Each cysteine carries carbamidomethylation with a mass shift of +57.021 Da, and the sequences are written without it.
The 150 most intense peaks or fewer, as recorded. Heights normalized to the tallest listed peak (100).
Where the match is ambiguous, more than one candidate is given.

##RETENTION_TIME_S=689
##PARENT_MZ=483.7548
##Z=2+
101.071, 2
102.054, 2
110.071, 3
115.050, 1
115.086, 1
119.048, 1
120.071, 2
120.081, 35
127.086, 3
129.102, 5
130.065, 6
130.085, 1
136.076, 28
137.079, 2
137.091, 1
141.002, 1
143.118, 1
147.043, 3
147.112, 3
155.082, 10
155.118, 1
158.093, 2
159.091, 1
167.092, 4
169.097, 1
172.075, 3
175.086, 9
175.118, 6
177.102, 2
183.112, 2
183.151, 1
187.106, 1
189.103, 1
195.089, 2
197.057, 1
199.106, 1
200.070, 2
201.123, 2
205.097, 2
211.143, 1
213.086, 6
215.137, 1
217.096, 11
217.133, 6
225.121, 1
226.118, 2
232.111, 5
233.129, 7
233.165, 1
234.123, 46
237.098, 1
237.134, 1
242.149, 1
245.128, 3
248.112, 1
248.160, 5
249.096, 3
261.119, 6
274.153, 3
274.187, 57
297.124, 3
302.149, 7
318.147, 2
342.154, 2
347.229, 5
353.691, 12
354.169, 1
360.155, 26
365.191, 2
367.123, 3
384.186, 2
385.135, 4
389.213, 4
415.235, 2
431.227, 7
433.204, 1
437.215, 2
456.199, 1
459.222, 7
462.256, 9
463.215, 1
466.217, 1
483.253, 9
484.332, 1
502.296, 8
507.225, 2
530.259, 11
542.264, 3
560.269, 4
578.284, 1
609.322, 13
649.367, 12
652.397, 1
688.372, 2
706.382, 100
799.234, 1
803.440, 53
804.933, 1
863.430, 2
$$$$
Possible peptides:
1. YPGFLDVR - 99%
Explained intensity: 57%
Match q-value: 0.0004
Residues whose order the peaks leave open: none
Ion assignments:
- y1, 175.12
- y2, 274.19
- y3, 389.21
- y4, 502.30
- y5, 649.37
- y6, 706.38
- y6^2, 353.69
- y7, 803.44
- b2, 261.12
- b3, 318.15
- b5, 578.28
- y1-NH3, 158.09
- y6-H2O, 688.37
- a2, 233.13
- int PG-CO, 127.09
- int PG, 155.08
- int GF-CO, 177.10
- int GF, 205.10
- int PGF, 302.15
- int PGFL, 415.24
- int GFLD, 433.20
- int PGFLD, 530.26
- imm F, 120.08
- imm Y, 136.08
- imm Y iso1, 137.08

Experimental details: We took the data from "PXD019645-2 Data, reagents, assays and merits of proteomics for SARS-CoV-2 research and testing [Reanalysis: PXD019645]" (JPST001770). The proteins underwent trypsin digestion. Measurements were performed with Orbitrap Fusion Lumos as the instrument.